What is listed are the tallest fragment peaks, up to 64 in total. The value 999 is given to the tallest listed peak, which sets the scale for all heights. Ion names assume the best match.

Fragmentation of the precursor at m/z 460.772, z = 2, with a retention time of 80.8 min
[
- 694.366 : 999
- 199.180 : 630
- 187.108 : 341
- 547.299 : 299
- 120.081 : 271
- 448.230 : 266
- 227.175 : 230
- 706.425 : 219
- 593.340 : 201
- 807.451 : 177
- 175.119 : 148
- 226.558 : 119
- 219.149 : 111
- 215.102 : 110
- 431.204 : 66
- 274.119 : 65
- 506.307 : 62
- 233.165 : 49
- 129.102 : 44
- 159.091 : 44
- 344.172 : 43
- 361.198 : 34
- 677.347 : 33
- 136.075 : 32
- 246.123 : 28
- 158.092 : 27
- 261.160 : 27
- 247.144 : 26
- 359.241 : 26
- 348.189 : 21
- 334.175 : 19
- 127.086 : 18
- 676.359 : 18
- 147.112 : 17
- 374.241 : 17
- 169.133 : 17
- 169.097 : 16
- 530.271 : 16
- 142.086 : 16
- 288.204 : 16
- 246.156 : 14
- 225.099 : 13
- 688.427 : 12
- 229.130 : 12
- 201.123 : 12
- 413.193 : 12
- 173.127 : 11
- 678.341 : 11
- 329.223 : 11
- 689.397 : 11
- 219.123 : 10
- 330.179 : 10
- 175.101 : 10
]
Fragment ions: y(1) at 175.119, y(2) at 361.198, y(3) at 448.230, y(4) at 547.299, y(5) at 694.366, y(6) at 807.451, b(2) at 227.175, b(3) at 374.241, y(1)-NH3 at 158.092, y(2)-NH3 at 344.172, y(3)-NH3 at 431.204, y(4)-NH3 at 530.271, y(5)-H2O at 676.359, a(2) at 199.180, int VS-H2O at 169.097, int VS at 187.108, int FV-CO at 219.149, int LF-CO at 233.165, int SW-CO at 246.123, int FV at 247.144, int LF at 261.160, int SW at 274.119, int FVS at 334.175, imm(F) at 120.081, imm(W) at 159.091
Candidate sequences:
1) LLFVSWR [0.99]
Elemental formula: C46H69N11O9
Intensity explained: 78%
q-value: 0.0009
Taxon: Fervidobacterium pennivorans
Order not shown by the fragments: none
Another precursor seems to contribute: DVLSFIAR/2 at m/z 460.76, with b(2) at 215.102, y(2) at 246.156, y(3) at 359.241, y(4) at 506.307, y(5) at 593.340, y(6) at 706.425

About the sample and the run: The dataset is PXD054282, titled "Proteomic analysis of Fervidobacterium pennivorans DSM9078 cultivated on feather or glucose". The sample comes from Fervidobacterium pennivorans DSM 9078. Recorded for this sample: strain: DSM 9078; genome: CP003260. The proteins were cleaved with trypsin. What were the spectra measured on? Orbitrap Exploris 480.